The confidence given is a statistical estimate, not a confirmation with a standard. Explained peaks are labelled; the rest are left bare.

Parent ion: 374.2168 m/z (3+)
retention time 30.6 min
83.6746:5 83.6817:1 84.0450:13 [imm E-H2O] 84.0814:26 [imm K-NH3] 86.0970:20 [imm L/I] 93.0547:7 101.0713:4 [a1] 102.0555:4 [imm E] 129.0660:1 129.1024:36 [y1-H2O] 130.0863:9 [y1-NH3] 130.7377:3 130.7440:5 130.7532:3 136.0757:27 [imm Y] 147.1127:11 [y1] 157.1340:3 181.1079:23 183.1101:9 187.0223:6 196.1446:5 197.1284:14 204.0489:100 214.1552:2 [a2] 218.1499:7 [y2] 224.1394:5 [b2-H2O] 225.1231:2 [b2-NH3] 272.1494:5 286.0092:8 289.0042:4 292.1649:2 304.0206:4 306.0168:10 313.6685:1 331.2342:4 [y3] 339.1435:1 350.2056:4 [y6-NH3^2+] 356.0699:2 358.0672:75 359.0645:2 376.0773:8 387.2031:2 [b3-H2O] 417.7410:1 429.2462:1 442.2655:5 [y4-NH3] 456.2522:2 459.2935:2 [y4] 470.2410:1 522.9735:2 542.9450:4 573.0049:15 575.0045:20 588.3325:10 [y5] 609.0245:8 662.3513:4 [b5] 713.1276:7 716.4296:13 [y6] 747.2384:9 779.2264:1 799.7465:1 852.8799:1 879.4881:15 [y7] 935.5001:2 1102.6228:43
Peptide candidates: {"QLYKEQLAK": "firm, 99%"}
PTMs: none; Precursor error: -0.2 ppm; Explained intensity: 34%; Bond coverage: 7 of 8; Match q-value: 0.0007; Residues the ladder does not order: Q1-L2

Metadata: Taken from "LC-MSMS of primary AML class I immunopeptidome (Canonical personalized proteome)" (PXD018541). Sample species: Homo sapiens. Conditions of this sample: material: leukemic blasts; clinical group: acute myeloid leukemia; extract: MHC class I peptides. No protease was added before measurement. Measurements were performed with Q Exactive HF as the instrument.